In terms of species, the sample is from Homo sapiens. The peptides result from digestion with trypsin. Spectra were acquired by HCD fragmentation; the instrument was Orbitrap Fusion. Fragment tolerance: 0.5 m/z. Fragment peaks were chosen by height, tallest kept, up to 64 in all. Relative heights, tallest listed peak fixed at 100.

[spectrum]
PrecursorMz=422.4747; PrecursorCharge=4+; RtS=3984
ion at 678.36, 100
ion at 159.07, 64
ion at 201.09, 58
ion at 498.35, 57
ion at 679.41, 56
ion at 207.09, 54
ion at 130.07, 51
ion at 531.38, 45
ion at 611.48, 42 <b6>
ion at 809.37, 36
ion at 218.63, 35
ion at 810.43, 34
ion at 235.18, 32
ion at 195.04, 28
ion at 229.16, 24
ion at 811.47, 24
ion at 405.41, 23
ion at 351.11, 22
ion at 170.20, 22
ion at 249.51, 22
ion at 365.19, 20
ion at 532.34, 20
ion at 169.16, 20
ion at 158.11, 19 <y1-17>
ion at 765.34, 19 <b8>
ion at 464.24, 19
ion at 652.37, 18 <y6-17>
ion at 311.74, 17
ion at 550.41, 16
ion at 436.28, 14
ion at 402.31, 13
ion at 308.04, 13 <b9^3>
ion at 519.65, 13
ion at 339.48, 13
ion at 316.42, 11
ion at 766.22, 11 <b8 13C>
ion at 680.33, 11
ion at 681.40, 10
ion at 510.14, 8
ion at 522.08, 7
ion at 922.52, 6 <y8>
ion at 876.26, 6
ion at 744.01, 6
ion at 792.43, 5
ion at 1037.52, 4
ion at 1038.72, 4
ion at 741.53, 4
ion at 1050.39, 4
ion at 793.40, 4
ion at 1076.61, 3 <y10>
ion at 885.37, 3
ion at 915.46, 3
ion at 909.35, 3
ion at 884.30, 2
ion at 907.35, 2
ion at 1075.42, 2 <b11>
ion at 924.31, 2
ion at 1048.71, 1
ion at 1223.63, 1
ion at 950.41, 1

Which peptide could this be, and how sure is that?
EHAATTGPRPGPPSRR
Posterior probability: 0.85